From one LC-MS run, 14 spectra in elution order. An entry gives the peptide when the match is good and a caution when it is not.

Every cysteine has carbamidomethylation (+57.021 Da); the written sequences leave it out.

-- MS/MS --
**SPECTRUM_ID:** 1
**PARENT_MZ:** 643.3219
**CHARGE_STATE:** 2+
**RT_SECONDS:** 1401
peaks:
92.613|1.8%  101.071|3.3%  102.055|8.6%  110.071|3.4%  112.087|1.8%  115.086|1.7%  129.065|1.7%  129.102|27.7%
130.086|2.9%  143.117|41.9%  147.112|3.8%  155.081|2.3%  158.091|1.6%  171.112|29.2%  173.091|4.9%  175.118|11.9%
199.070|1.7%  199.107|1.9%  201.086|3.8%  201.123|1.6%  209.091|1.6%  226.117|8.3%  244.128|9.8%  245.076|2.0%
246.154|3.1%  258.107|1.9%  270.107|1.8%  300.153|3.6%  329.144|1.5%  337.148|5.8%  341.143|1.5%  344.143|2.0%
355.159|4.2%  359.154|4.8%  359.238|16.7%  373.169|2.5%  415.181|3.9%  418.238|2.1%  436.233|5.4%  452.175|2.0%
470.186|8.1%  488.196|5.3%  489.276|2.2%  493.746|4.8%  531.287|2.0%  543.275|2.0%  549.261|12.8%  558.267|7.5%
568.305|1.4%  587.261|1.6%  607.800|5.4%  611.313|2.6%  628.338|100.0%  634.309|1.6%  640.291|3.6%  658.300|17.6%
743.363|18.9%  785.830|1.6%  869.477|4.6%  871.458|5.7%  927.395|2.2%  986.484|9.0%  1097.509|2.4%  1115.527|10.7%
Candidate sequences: no confident match

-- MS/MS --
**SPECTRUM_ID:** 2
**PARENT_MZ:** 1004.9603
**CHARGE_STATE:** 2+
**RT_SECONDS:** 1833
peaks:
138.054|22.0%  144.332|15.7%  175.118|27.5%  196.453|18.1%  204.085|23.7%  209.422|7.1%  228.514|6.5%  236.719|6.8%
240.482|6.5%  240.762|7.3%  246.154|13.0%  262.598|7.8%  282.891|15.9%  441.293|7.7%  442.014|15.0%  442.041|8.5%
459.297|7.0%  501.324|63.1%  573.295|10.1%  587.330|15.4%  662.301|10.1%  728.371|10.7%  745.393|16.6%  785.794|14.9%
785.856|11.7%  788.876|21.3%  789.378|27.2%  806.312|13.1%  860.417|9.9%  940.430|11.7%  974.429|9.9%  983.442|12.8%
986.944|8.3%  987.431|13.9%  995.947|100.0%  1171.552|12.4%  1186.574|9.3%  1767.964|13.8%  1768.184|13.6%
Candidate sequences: none found

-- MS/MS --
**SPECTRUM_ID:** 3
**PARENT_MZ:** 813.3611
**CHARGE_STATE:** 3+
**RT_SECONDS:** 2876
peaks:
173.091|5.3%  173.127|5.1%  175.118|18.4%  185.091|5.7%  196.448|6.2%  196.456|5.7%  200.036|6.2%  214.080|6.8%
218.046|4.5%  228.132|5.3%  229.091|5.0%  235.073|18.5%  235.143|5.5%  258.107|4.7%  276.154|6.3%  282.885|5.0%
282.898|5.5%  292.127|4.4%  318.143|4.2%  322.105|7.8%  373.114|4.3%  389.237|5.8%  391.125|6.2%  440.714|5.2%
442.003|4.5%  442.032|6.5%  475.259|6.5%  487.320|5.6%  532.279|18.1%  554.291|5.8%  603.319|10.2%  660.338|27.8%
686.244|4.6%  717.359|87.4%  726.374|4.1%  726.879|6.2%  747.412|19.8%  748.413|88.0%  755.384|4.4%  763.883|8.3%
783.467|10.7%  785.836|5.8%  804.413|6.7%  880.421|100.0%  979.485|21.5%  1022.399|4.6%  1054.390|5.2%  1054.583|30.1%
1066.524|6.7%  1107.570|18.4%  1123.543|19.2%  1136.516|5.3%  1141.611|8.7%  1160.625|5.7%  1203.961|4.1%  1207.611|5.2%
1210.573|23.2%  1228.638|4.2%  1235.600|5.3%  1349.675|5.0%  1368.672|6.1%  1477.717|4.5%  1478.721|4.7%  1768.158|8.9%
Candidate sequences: none found

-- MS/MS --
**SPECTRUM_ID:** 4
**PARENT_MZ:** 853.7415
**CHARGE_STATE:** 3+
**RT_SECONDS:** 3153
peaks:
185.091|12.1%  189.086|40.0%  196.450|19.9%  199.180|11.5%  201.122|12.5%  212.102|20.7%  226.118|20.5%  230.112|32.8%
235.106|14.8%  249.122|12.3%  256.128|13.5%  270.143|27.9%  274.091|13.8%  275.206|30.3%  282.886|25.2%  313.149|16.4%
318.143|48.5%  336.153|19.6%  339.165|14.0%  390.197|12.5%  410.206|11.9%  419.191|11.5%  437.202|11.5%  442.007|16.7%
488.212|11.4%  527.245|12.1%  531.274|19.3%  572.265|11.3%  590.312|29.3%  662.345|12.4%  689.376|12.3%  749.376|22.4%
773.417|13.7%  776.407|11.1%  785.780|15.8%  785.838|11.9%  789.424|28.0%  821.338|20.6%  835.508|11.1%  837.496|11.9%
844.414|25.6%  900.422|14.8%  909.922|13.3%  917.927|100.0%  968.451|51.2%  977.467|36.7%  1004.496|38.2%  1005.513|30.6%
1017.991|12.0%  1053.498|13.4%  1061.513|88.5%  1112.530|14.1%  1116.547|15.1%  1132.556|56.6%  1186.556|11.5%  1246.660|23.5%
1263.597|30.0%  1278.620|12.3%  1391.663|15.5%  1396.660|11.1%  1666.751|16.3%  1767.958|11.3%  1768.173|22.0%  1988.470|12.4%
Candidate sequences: no confident match
Part of the spectrum fits: TSFTSVTPASSTQMAGPSASGSGADKK (3+, m/z 853.40): b2 189.086, y2 275.206, b3 336.153, b4 437.202, y7 662.345, y8 749.376, y11 1004.496, y13 1132.556, y14 1263.597, y15 1391.663

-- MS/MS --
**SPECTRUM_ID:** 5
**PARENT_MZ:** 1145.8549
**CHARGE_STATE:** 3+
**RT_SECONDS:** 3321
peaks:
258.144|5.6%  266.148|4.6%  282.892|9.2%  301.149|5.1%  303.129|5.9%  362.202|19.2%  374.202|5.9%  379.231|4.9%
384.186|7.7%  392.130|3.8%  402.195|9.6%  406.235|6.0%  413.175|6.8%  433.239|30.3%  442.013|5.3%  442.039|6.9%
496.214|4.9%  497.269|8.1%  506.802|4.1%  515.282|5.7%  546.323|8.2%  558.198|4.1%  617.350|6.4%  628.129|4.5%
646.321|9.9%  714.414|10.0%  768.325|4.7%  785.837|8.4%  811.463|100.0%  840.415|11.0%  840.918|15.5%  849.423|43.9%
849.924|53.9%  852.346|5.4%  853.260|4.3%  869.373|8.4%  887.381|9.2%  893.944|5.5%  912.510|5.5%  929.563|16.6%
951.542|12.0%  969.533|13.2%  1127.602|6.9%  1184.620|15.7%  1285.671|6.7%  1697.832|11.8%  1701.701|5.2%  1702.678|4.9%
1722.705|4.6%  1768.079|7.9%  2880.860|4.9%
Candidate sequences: none found

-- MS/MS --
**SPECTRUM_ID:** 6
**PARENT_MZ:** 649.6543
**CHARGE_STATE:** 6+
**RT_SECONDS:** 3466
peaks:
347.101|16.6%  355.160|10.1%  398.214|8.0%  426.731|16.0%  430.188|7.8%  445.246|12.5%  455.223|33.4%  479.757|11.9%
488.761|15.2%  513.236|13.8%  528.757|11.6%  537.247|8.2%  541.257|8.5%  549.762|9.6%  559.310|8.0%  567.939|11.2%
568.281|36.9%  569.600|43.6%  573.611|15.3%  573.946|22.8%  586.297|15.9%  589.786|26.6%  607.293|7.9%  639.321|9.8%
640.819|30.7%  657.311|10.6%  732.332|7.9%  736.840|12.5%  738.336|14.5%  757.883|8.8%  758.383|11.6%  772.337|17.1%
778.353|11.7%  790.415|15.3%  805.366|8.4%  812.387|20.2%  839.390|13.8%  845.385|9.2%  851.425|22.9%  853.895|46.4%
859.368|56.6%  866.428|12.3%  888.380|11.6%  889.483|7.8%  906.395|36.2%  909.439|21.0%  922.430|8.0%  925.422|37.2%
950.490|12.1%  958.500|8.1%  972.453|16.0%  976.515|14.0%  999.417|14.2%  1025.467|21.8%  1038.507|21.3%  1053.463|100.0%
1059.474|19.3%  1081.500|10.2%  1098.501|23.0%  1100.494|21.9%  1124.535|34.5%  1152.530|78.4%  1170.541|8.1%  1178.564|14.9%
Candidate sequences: no peptide assigned
Part of the spectrum fits: KLPHAGGEVSLSDMQHNK (3+, m/z 650.00): y3 398.214, y5 657.311, y6 772.337, y7 859.368, b9 889.483, y8 972.453, b10 976.515

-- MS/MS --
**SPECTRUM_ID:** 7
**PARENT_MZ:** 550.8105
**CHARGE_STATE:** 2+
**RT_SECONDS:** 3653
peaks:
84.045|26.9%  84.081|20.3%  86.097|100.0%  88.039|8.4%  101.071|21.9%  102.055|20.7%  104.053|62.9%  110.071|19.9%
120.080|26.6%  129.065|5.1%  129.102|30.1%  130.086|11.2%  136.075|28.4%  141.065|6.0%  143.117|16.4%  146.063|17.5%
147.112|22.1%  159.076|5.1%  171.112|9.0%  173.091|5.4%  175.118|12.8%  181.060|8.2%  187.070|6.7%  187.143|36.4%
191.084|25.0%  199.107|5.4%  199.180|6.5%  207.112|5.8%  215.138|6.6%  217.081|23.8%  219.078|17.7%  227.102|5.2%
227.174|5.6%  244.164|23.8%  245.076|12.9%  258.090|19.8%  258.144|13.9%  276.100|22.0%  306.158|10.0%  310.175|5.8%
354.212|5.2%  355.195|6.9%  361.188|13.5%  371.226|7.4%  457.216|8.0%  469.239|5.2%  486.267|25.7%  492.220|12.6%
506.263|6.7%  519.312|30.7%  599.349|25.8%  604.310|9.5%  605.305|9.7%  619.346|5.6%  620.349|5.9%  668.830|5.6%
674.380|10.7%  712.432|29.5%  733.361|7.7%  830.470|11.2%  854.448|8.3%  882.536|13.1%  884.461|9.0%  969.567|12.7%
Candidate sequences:
  QM[+15.9949]IAANVLPK: 50%
Matched peaks:
y1: 147.112
y2: 244.164
y7: 712.432
b2: 276.100
y1-H2O: 129.102
y1-NH3: 130.086
b2-H2O: 258.090
a1: 101.071
a3: 361.188
immonium Q-NH3: 84.045
immonium K-NH3: 84.081
immonium L/I: 86.097
immonium M: 104.053

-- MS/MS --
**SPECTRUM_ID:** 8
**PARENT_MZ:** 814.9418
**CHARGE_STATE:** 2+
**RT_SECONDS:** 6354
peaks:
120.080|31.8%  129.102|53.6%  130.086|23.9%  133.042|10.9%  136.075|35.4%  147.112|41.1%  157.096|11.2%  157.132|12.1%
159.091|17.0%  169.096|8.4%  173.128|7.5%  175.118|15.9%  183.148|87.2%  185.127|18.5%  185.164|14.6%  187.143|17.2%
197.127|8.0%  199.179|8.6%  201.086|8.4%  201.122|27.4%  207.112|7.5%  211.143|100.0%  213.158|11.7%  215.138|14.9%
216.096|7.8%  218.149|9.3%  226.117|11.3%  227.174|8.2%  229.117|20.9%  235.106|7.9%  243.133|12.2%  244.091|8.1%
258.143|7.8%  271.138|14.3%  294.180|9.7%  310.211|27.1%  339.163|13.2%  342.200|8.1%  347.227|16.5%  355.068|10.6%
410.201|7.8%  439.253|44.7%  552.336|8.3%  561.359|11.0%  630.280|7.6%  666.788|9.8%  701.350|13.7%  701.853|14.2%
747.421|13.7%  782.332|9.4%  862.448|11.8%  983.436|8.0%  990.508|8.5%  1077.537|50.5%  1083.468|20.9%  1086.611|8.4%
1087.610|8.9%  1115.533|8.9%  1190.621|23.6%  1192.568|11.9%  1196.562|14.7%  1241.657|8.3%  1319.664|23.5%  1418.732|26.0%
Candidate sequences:
  PLVEISQDGETLSIK: 90%
Formula: C71H121N17O26
Matched peaks:
y1: 147.112
y3: 347.227
y5: 561.359
y7: 747.421
y8: 862.448
y9: 990.508
y10: 1077.537
y11: 1190.621
y12: 1319.664
y13: 1418.732
b2: 211.143
b3: 310.211
b4: 439.253
b5: 552.336
y1-H2O: 129.102
y1-NH3: 130.086
y13-NH3++: 701.350
a2: 183.148
internal IS-CO: 173.128
internal LV-CO: 185.164
internal TL-CO: 187.143
internal TL-H2O: 197.127
internal IS: 201.122
internal LV: 213.158
internal TL: 215.138
internal SQ: 216.096
internal VE: 229.117
internal EI: 243.133
internal QD: 244.091
internal LVE: 342.200
y13-NH3++ isotope: 701.853

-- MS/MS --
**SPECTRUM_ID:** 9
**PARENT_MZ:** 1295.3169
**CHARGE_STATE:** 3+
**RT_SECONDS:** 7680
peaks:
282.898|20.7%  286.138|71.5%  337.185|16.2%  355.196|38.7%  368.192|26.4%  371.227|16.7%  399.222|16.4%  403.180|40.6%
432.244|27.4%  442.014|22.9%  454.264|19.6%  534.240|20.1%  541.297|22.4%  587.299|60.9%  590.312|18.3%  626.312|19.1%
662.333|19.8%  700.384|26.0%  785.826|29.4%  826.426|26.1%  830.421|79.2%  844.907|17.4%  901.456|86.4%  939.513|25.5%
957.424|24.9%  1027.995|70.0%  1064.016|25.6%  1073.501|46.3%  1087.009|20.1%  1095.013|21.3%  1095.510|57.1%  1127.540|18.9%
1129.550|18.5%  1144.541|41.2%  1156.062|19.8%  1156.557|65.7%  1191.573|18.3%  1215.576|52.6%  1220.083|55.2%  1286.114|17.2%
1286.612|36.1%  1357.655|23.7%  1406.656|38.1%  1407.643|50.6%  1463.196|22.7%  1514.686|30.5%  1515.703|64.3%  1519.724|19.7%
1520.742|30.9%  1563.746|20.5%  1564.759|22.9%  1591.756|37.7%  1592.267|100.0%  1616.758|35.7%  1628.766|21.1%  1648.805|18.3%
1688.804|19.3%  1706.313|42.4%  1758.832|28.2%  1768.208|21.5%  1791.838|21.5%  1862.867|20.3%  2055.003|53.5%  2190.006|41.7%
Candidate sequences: no reliable match

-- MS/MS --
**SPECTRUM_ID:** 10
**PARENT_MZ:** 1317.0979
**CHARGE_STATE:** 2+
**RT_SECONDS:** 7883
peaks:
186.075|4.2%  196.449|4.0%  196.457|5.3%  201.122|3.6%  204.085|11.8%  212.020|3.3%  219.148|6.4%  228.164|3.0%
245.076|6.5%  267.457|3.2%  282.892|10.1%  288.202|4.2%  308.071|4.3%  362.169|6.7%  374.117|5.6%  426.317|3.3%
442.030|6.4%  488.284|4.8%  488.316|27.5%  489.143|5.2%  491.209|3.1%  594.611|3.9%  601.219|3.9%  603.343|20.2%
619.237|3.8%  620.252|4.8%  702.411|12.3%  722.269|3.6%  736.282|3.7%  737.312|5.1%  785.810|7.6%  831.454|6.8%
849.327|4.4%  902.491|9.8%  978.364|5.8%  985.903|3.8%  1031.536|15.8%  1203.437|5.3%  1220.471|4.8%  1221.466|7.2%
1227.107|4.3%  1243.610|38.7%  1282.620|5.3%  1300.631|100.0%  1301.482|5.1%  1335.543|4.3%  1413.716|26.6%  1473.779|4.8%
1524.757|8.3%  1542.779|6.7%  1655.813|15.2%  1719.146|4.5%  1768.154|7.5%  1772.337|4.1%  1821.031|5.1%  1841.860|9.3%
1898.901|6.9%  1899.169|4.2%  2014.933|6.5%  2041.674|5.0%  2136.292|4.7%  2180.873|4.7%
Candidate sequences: no confident match

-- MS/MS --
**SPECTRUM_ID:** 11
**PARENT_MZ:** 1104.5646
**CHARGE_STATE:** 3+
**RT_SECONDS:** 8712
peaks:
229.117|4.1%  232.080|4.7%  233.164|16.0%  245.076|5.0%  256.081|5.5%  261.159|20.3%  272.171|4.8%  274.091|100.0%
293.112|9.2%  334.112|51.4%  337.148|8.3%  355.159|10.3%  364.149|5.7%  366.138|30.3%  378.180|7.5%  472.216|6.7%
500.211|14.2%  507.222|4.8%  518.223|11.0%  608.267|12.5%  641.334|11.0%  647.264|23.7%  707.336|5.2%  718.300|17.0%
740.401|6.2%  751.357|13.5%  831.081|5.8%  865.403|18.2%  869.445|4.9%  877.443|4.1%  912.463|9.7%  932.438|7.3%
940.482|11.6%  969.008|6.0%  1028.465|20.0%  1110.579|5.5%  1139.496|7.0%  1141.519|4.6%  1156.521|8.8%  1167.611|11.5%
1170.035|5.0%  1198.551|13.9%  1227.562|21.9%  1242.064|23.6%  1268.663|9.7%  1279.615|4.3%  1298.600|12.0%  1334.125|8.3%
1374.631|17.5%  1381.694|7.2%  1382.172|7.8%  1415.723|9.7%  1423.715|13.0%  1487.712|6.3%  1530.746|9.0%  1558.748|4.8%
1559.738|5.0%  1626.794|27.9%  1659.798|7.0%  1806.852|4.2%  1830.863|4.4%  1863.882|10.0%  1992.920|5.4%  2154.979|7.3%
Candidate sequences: no peptide assigned

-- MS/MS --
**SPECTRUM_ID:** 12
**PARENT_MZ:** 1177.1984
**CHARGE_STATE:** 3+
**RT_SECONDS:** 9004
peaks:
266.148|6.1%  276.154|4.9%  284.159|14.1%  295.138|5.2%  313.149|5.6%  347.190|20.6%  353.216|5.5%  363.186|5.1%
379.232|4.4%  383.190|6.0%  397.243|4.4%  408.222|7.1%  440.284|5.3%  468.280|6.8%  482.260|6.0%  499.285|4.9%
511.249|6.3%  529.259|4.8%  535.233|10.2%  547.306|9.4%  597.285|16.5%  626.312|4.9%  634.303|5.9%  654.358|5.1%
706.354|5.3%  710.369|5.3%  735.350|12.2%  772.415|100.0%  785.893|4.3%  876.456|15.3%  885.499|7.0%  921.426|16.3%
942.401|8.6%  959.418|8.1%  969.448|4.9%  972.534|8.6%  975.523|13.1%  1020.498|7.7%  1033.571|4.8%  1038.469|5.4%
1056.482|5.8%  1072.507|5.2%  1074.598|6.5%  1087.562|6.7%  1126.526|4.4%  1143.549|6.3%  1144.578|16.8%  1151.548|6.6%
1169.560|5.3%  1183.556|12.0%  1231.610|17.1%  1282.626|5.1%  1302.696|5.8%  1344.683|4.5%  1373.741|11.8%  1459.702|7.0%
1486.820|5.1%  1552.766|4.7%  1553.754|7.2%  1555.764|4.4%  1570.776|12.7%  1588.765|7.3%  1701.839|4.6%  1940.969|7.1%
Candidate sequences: unidentified

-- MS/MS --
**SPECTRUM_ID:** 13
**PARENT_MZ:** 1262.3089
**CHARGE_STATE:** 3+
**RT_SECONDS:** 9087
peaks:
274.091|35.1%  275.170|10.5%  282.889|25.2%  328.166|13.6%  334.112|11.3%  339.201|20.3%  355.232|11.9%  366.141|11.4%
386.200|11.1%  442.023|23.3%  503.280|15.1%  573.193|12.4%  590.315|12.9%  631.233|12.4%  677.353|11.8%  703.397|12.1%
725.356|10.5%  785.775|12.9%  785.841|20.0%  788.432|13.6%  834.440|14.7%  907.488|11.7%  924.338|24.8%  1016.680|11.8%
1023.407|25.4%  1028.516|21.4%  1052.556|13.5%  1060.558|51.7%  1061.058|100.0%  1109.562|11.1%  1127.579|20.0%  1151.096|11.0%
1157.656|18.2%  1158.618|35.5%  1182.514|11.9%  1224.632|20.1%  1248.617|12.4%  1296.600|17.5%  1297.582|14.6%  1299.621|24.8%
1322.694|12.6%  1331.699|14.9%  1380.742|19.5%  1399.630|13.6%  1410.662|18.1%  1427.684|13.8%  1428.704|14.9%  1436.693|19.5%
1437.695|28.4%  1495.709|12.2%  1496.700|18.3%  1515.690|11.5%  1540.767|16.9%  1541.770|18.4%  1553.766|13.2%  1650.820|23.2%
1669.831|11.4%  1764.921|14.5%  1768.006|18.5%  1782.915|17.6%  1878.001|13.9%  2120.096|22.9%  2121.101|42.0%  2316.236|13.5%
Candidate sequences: none found

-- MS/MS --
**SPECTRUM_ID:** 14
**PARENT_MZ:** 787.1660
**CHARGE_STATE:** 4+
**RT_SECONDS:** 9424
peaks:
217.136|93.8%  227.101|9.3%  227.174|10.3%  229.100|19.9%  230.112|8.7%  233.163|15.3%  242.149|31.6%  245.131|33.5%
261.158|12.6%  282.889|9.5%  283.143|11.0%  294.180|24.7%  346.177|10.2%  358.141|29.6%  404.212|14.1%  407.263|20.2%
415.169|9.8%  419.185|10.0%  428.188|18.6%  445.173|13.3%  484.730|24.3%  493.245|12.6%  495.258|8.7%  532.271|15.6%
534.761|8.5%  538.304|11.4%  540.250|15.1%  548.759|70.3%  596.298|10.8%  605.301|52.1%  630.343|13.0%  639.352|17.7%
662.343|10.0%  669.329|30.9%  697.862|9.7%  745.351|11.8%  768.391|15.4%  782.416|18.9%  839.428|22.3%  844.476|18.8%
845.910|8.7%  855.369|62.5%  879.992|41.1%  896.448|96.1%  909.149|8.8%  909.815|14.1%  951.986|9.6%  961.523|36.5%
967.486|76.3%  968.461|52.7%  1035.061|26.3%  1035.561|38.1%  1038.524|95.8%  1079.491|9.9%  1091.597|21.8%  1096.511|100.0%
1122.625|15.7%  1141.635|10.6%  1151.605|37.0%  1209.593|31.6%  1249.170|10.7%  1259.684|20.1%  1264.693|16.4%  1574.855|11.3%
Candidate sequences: no peptide assigned

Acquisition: The sample was sourced from Sparus aurata. Experimental condition: material: skin mucus; treatment: hypoxia. Cleavage enzyme: trypsin. Source instrument: Q Exactive.